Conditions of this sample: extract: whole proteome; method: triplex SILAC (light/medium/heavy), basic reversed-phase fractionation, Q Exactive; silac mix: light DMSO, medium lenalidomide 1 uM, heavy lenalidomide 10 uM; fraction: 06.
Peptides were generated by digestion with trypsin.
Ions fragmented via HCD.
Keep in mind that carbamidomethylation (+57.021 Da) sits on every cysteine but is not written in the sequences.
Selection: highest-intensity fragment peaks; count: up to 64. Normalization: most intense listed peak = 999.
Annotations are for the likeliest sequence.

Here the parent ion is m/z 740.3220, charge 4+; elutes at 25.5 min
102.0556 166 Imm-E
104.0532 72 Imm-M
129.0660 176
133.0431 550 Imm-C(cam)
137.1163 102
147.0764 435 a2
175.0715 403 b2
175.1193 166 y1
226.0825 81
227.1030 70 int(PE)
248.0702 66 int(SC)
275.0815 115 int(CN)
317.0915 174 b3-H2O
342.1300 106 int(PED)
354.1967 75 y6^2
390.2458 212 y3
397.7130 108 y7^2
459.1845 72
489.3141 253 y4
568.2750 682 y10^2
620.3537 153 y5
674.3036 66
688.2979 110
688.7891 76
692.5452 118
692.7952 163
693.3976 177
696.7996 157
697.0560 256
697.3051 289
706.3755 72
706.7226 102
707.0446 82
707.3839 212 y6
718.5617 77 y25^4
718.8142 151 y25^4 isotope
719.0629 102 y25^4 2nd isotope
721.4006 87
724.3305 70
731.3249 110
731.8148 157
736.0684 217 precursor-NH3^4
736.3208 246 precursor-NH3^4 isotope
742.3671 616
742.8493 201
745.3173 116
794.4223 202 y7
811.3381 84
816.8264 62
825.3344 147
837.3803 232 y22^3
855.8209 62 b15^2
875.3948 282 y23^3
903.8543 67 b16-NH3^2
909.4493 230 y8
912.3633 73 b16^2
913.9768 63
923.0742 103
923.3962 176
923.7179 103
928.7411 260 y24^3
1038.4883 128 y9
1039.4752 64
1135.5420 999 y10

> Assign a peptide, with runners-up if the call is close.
{"SSCNGTCGDREDKENIPEDSSMVSKR": "99%"}